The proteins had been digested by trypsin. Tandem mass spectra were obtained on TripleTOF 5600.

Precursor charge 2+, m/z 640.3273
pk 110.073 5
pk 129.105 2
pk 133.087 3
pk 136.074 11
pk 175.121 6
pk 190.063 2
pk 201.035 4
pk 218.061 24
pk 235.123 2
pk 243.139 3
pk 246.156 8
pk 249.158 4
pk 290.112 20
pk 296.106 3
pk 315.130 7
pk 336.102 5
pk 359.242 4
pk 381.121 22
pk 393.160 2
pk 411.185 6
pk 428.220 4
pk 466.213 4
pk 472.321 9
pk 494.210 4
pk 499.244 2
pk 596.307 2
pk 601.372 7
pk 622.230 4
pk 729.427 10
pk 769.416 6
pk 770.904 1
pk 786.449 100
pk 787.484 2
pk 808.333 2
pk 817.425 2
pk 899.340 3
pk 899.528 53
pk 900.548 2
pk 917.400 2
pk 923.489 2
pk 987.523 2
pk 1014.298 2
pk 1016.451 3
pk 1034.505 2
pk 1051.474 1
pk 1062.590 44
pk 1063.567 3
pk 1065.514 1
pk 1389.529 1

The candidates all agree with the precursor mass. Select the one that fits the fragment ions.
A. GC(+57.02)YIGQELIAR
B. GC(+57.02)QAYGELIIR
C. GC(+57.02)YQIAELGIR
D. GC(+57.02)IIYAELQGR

Choice A, GC(+57.02)YIGQELIAR.

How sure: 99%
Peak annotations: {"136.074": "Imm-Y", "175.121": "y1", "190.063": "a2", "218.061": "b2", "246.156": "y2", "315.130": "GQE internal", "359.242": "y3", "381.121": "b3", "466.213": "a4", "472.321": "y4", "494.210": "b4", "601.372": "y5", "729.427": "y6", "769.416": "y7-17", "786.449": "y7", "808.333": "b7", "899.528": "y8", "1034.505": "b9", "1062.590": "y9"}